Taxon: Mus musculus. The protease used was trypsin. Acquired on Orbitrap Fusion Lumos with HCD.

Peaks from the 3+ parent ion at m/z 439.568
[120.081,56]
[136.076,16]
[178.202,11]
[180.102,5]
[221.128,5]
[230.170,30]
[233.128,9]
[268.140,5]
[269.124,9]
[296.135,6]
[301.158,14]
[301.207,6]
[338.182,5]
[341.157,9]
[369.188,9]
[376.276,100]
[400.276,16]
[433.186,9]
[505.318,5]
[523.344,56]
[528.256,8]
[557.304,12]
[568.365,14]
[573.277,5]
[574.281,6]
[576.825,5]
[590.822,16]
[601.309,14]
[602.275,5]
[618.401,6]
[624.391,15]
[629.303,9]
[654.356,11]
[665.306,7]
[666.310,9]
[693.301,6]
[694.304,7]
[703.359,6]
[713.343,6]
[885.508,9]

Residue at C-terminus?
Lysine, K.

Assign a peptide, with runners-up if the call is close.
1. M(+15.99)ERPYTFK(+229.16): high, 98%

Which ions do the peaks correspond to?
376.276 is y_1, 523.344 is y_2, 624.391 is y_3, 433.186 is b_3, 693.301 is b_5, 369.188 is b_3-CH4SO, 629.303 is b_5-CH4SO, 665.306 is a_5, 120.081 is imm(F), 136.076 is imm(Y), 230.170 is whole tag

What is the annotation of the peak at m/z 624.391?
It is y_3 at m/z 624.391: the last 3 residues (TFK), charge 1+.

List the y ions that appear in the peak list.
y1, y2 and y3.

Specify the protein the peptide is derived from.
E3 ubiquitin-protein ligase NEDD4 (Nedd4, P46935), residues 179 to 186 (not unique: other genes encoding it, 1).

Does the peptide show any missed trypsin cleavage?
The peptide contains none.